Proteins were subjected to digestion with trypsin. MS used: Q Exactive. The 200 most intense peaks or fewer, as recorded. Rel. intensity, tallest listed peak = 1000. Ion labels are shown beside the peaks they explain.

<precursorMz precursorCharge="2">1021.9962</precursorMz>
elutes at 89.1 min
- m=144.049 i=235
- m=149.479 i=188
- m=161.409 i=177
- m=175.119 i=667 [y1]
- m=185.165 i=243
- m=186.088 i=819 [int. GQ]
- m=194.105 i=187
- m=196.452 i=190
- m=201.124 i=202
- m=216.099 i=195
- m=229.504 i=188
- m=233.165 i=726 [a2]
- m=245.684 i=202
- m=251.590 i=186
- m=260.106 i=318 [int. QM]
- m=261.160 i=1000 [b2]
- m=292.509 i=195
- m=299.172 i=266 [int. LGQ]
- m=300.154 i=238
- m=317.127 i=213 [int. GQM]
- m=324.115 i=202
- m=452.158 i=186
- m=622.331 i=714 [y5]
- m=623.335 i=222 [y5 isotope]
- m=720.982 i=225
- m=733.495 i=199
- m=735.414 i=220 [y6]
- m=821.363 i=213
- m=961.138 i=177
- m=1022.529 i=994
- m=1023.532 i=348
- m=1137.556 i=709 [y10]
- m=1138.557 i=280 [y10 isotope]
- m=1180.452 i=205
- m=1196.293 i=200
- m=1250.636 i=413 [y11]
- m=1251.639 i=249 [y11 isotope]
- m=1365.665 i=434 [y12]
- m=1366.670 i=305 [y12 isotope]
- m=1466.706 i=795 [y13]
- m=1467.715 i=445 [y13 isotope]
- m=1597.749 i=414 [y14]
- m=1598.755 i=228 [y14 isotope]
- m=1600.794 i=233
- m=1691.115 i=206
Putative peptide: FLGQMTDLDSEAIFQTAR (prob. 99%)
Mods: none
Molecular formula: C89H139N23O30S
Precursor error: -0.0 ppm
Bond coverage: 9 of 17
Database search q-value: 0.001
Observed mass: 2041.978 Da
Order taken from the database: F1-L2, G3-Q4, D9-A12, F14-A17